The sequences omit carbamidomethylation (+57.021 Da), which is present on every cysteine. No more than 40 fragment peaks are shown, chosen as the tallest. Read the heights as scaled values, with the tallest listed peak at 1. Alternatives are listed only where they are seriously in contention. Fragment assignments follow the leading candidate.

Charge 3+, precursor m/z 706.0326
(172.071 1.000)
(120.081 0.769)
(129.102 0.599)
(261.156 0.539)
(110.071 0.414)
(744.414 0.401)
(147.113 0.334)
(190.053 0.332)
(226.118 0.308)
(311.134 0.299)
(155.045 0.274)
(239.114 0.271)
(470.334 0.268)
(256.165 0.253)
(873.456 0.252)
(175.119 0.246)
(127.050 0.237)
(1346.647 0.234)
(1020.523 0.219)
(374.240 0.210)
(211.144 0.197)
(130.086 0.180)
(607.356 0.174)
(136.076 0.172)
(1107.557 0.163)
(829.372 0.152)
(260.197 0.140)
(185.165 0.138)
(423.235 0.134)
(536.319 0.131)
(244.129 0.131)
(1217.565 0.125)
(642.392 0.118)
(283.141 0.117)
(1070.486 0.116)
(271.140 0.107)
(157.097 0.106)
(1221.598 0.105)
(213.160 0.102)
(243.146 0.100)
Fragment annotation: 147.113: y1 | 261.156: y2 | 374.240: y3 | 172.071: b2 | 271.140: b3 | 129.102: y1-H2O | 130.086: y1-NH3 | 244.129: y2-NH3 | 155.045: b2-NH3 | 311.134: b4-NH3 | 1020.523: b10-NH3 | 1107.557: b11-NH3 | 1221.598: b12-H2O | 243.146: a3 | 157.097: internal-VG | 185.165: internal-VI-CO | 213.160: internal-VI | 256.165: internal-VGV | 110.071: Imm-H | 120.081: Imm-F
Sequence: GNVGVVIFNHSDQEFVINK
Estimated confidence: fairly confident
Alternative assignments: nothing close
Modifications: none; Chemical formula: C95H146N26O29; Theoretical neutral mass: 2115.0749 Da; Mass error: +0.5 ppm; Bonds covered: 5 of 18; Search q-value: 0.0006; From protein: Deoxyuridine 5'-triphosphate nucleotidohydrolase (LOC118278241, A0A9R0ESG6); Location: 89-107; Observed mass: 2115.076 Da

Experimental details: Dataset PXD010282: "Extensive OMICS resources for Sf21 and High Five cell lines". The study covers Spodoptera frugiperda and Trichoplusia ni. The sample: strain: Sf21; material: cells; extract: tryptic peptides, high pH reversed-phase prefractionated; method: MaxQuant Andromeda peak list, HCD FTMS. Digestion of the proteins employed trypsin. Where isotope peaks gave a fragment's charge, it was converted to its singly charged m/z.